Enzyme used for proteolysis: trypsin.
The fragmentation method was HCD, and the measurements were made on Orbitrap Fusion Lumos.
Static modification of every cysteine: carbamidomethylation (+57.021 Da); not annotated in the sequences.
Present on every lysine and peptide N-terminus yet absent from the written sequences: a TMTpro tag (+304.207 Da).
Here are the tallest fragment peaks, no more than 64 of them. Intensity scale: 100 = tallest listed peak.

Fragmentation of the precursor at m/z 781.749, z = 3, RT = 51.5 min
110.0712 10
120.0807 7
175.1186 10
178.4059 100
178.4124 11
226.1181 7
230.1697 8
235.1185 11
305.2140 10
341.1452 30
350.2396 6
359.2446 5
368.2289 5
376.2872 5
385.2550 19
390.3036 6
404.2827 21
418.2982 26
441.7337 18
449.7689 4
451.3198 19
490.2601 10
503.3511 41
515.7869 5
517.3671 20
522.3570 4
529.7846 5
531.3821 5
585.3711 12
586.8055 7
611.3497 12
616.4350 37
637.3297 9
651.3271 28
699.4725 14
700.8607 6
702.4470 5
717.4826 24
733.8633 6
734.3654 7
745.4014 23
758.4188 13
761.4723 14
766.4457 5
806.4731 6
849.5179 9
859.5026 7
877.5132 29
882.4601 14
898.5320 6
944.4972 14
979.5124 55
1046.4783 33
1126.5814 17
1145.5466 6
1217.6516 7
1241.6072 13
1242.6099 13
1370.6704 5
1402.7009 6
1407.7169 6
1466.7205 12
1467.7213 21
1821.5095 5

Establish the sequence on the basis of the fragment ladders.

The precursor m/z of 781.749 at charge 3+ translates to a neutral mass of 2342.225 Da.

y ladder from the C-terminus, baseline water + proton = 19.018:
y1 175.1186: +156.1008 = R
y3 385.2550: +210.1364 = a mass that would fit L/I + P
y5 585.3711: +200.1161 = a mass that would fit L/I + S, or T + V
y6 745.4014: +160.0303 = C(+57.02)
y7 882.4601: +137.0587 = H
y8 979.5124: +97.0523 = P
y9 1126.5814: +147.0690 = F
y10 1241.6072: +115.0258 = D
y12 1466.7205: +225.1133 = a mass that would fit P + Q
Remaining mass between the last y ion and MH+: 876.51 = an open gap

b series, reading in from the N-terminus, initial value a proton (1.007):
b1 404.2827: +403.2754 = V with the terminal +304.21
b2 503.3511: +99.0684 = V
b3 616.4350: +113.0839 = L/I
b4 717.4826: +101.0476 = T
b5 877.5132: +160.0306 = C(+57.02)
b(n) 1217.6516: +340.1384 = an open gap

Putting the steps together: VVLTC[225.1133 Da]DFPHC[200.1161 Da][210.1364 Da]R. This is not a full sequence. Read L as L or I.

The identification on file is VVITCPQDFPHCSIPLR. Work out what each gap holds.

PQ accounts for the 225.1133 gap (calc. 225.111).
SI accounts for the 200.1161 gap (calc. 200.116).
PL accounts for the 210.1364 gap (calc. 210.137).
The peptide's calculated mass is 2342.220 Da.

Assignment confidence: 0.99
Fragment annotation: 175.1186 y1, 385.2550 y3, 585.3711 y5, 745.4014 y6, 882.4601 y7, 441.7337 y7++, 979.5124 y8, 490.2601 y8++, 1126.5814 y9, 1241.6072 y10, 1466.7205 y12, 733.8633 y12++, 404.2827 b1, 503.3511 b2, 616.4350 b3, 717.4826 b4, 877.5132 b5, 1217.6516 b8, 368.2289 y3-NH3, 699.4725 b4-H2O, 859.5026 b5-H2O, 376.2872 a1, 849.5179 a5, 226.1181 internal-PQ, 235.1185 internal-PH, 341.1452 internal-PQD, 110.0712 imm H, 120.0807 imm F, 305.2140 tag ion, 734.3654 y12++ M+1, 1242.6099 y10 M+1